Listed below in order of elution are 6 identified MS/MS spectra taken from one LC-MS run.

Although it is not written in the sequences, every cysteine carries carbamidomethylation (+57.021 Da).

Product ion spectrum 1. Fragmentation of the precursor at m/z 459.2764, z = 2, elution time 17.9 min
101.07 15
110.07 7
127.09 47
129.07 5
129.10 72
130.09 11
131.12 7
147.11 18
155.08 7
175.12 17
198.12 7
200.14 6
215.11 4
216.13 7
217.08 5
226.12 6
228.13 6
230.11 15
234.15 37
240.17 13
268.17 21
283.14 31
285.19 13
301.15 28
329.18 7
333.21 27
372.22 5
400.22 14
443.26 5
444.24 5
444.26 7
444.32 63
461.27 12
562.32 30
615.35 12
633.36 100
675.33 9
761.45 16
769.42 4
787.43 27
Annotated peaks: 147.11 is y1, 234.15 is y2, 333.21 is y3, 461.27 is y4, 562.32 is y5, 633.36 is y6, 761.45 is y7, 285.19 is b2, 130.09 is y1-NH3, 216.13 is y2-H2O, 443.26 is y4-H2O, 444.24 is y4-NH3, 615.35 is y6-H2O, 372.22 is y7-H2O 2+, 268.17 is b2-NH3, 129.10 is a1, 200.14 is int(KA), 228.13 is int(QV), 230.11 is int(TQ), 283.14 is int(ATQ-H2O), 301.15 is int(ATQ), 329.18 is int(TQV), 400.22 is int(ATQV), 101.07 is immonium Q
Proposed peptides:
1. (carb)-LKATQVSK (99%)
PTMs: carbamylation on the N-terminus
Intensity explained: 68%
Protein match: Gelsolin (GSN, P06396)

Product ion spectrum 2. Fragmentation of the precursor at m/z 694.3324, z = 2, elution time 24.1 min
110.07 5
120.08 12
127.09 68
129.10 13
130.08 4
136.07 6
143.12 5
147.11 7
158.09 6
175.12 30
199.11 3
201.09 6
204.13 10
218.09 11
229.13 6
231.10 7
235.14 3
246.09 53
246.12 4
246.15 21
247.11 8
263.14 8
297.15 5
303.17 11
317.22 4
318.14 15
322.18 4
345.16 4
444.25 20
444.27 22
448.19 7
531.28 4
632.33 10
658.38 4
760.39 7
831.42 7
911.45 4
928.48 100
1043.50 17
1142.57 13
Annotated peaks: 175.12 is y1, 303.17 is y2, 531.28 is y4, 632.33 is y5, 760.39 is y6, 831.42 is y7, 928.48 is y8, 1043.50 is y9, 1142.57 is y10, 246.09 is b2, 345.16 is b3, 158.09 is y1-NH3, 911.45 is y8-NH3, 218.09 is a2, 297.15 is int(PAQ)
Proposed peptides:
1. (carb)-AMVDPAQTVEQR (99%)
PTMs: carbamylation on the N-terminus
Intensity explained: 51%
Protein match: Carnitine O-palmitoyltransferase 1, liver isoform (CPT1A, P50416)

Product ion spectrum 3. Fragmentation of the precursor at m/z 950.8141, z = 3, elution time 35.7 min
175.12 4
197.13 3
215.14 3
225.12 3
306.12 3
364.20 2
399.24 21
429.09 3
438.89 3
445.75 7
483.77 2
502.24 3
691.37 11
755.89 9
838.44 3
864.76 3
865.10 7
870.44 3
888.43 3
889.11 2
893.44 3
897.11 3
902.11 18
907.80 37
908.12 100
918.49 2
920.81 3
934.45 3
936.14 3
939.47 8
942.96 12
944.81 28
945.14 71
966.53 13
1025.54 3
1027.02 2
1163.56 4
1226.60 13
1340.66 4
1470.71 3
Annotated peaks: 966.53 is y8, 483.77 is y8 2+, 691.37 is y11 2+, 755.89 is y12 2+, 1027.02 is y16 2+, 1226.60 is y20 2+, 907.80 is y22 3+, 399.24 is b3, 1025.54 is b9, 1340.66 is b11, 942.96 is b15 2+, 225.12 is b2-H2O, 215.14 is a2, 944.81 is p-H2O 3+, 945.14 is p-NH3 3+
Proposed peptides:
1. EIRPNSTVQWEEVCRPWVSGHRK (90%)
PTMs: only the fixed ones
Intensity explained: 54%
Protein match: Coagulation factor XIII A chain (F13A1, P00488)

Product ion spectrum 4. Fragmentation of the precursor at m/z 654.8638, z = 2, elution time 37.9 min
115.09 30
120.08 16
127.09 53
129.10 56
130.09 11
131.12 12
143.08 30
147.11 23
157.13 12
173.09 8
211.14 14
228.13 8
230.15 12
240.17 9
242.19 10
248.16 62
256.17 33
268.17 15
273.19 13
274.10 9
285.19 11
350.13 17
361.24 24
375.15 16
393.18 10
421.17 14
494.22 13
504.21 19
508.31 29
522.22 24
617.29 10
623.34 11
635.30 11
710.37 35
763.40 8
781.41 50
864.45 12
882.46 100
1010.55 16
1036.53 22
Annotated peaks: 147.11 is y1, 248.16 is y2, 361.24 is y3, 508.31 is y4, 623.34 is y5, 710.37 is y6, 781.41 is y7, 882.46 is y8, 1010.55 is y9, 129.10 is y1-H2O, 130.09 is y1-NH3, 230.15 is y2-H2O, 763.40 is y7-H2O, 864.45 is y8-H2O, 173.09 is int(TA), 242.19 is int(LK), 274.10 is int(ASD), 350.13 is int(SDF), 375.15 is int(TASD), 421.17 is int(ASDF), 120.08 is immonium F
Proposed peptides:
1. (carb)-AALKTASDFITK (90%)
2. AALK(carb)TASDFITK (5%)
The site of the modification is ambiguous.
PTMs: carbamylation on the N-terminus
Intensity explained: 61%
Protein match: Gelsolin (GSN, P06396)

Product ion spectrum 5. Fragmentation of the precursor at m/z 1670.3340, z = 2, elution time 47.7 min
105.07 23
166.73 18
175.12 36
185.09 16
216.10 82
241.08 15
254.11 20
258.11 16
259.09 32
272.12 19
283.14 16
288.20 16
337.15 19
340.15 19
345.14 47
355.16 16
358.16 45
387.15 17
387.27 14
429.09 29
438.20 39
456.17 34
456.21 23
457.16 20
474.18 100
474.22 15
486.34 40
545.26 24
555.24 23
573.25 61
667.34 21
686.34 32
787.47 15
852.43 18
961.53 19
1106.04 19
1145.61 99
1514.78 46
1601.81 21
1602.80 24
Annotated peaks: 175.12 is y1, 288.20 is y2, 387.27 is y3, 486.34 is y4, 787.47 is y7, 961.53 is y9, 1145.61 is y11, 1514.78 is y15, 1601.81 is y16, 216.10 is b2, 345.14 is b3, 474.18 is b4, 573.25 is b5, 686.34 is b6, 456.17 is b4-H2O, 457.16 is b4-NH3, 555.24 is b5-H2O, 545.26 is a5, 185.09 is int(PS), 241.08 is int(EE-H2O), 254.11 is int(PSS-H2O), 258.11 is int(QE), 259.09 is int(EE), 272.12 is int(PSS), 283.14 is int(GQP), 340.15 is int(EEV-H2O), 358.16 is int(EEV), 387.15 is int(QEE), 474.22 is int(PSSTT), 1602.80 is y16 iso1
Proposed peptides:
1. SQEEVLPSSTTPSPGGALSPSGQPSSSATEVVLR (90%)
PTMs: none
Intensity explained: 81%
Protein match: Bridging integrator 2 (BIN2, Q9UBW5)

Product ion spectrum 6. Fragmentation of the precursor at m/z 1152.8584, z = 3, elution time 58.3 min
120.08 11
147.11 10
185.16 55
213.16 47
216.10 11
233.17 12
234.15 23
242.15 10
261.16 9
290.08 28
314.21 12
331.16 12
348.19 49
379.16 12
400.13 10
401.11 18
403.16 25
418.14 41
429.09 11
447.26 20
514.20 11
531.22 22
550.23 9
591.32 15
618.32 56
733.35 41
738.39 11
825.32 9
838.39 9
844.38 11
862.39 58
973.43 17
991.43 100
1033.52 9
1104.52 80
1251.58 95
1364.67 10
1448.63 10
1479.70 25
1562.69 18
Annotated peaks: 147.11 is y1, 234.15 is y2, 348.19 is y3, 447.26 is y4, 618.32 is y6, 733.35 is y7, 862.39 is y8, 991.43 is y9, 1104.52 is y10, 1251.58 is y11, 1364.67 is y12, 1479.70 is y13, 1448.63 is b25 2+, 331.16 is y3-NH3, 844.38 is y8-H2O, 973.43 is y9-H2O, 216.10 is int(TN), 233.17 is int(IF-CO), 242.15 is int(LQ), 261.16 is int(IF), 379.16 is int(TNY), 120.08 is immonium F
Proposed peptides:
1. (carb)-IVTNYFSAHDNDANLQMDIFLEEDGNVNSK (90%)
PTMs: carbamylation on the N-terminus
Intensity explained: 66%
Protein match: Coagulation factor XIII A chain (F13A1, P00488)

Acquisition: Sample organism: Homo sapiens. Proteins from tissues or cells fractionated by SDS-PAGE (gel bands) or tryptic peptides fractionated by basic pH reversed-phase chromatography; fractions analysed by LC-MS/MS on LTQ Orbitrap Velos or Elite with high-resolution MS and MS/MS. The sample: clinical group: histologically normal; time: adult; material: platelets; extract: SDS-PAGE gel protein fractionation; method: gel fractionation, LTQ Orbitrap Velos; fraction: 32. Digest: trypsin. Acquired with HCD fragmentation.